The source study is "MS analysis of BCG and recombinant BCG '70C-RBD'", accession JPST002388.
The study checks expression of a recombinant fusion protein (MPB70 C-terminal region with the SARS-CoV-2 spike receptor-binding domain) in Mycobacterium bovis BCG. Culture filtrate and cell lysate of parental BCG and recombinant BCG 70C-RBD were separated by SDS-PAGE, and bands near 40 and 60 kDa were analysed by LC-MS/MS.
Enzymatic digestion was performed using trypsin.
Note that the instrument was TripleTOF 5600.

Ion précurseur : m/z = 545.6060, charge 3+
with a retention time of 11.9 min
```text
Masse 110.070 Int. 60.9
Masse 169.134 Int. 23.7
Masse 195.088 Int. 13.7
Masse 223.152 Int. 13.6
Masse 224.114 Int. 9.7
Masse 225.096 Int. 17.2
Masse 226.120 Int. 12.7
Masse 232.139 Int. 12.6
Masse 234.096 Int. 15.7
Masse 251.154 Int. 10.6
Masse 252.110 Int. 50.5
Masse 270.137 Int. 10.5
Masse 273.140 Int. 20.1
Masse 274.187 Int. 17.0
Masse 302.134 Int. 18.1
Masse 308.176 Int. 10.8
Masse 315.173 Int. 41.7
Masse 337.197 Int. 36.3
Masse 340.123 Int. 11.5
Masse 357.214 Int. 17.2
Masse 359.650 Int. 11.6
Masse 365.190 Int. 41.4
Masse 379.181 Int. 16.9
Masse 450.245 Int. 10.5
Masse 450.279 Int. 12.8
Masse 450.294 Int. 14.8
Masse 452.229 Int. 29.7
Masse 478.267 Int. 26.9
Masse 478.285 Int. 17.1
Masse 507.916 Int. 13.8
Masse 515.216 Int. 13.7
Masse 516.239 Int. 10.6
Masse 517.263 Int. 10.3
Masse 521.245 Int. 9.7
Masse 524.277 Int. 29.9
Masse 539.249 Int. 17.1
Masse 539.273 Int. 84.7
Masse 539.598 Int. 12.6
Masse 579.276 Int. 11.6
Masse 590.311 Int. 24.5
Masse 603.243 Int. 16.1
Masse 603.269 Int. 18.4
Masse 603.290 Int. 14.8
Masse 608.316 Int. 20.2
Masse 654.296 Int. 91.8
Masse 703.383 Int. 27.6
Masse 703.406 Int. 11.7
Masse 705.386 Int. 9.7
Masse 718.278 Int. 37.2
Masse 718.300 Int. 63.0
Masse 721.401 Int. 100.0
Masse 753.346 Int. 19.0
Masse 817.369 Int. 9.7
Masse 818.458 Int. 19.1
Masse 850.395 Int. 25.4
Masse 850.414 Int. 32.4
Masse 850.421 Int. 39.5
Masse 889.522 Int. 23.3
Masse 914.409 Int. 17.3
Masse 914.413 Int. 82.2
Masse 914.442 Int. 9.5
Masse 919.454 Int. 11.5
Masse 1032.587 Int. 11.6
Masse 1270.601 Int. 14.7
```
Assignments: 232.139 is y2 +GR | 379.181 is y3 +M(+15.99) | 516.239 is y4 +H | 603.269 is y5 +S | 302.134 is y5 2+ | 718.300 is y6 +D | 359.650 is y6 2+ | 817.369 is y7 +V | 914.413 is y8 +P | 515.216 is y9 2+ +D | 579.276 is y10 2+ +K | 1270.601 is y11 +L | 507.916 is y14 3+ +GGH | 365.190 is b4 | 478.285 is b5 +L | 721.401 is b7 +KD | 818.458 is b8 +P | 539.273 is y5-CH4SO | 270.137 is y5-CH4SO 2+ | 654.296 is y6-CH4SO | 850.421 is y8-CH4SO | 703.383 is b7-H2O | 337.197 is a4 | 524.277 is precursor-CH4SO 3+ | 539.598 is precursor-H2O 3+ | 252.110 is GGH internal | 340.123 is DSH internal | 357.214 is LKD internal | 110.070 is immonium H
Candidates, best first:
* IGGHLKDPVDSHM(+15.99)GR, confident
Modifications: oxidation on M13
Elemental formula: C68H111N23O22S
Calculated monoisotopic mass: 1633.7995 Da
Explained intensity: 60%
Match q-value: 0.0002
Measured neutral mass: 1633.796 Da
Order taken from the database: G2-H4, G14-R15